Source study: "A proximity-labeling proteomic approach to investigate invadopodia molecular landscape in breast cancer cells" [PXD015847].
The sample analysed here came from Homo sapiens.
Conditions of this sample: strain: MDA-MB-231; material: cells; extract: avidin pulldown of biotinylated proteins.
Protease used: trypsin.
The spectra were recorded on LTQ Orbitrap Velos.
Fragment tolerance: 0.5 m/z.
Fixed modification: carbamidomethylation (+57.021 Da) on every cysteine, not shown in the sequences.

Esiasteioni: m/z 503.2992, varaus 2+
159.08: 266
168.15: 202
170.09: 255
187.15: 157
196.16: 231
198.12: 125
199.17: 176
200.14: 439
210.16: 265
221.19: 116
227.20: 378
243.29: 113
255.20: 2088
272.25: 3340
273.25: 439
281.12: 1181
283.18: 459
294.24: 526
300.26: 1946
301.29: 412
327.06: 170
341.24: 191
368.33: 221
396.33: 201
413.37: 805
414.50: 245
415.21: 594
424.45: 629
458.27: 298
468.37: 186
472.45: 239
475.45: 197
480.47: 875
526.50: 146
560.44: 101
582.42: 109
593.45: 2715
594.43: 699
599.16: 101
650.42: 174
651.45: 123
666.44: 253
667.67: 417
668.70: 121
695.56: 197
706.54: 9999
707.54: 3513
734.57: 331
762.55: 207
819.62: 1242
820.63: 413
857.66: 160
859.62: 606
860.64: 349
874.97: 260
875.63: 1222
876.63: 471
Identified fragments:
  272.25 a2
  294.24 y2
  300.26 b2
  396.33 b3-NH3
  413.37 b3
  414.50 b3 13C
  480.47 y3
  593.45 y4
  594.43 y4 13C
  706.54 y5
  707.54 y5 13C
  819.62 y6
  820.63 y6 13C
  859.62 b6
  860.64 b6 13C
Leading candidate: WLLIWFK
Assignment confidence: very strong, 99%
Chemical formula: C55H76N10O8 | Monoisotopic mass: 1004.5848 Da | Matched intensity: 66% | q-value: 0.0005 | Protein match: TBC1 domain family member 17 (TBC1D17, Q9HA65) | Neutral mass: 1004.584 Da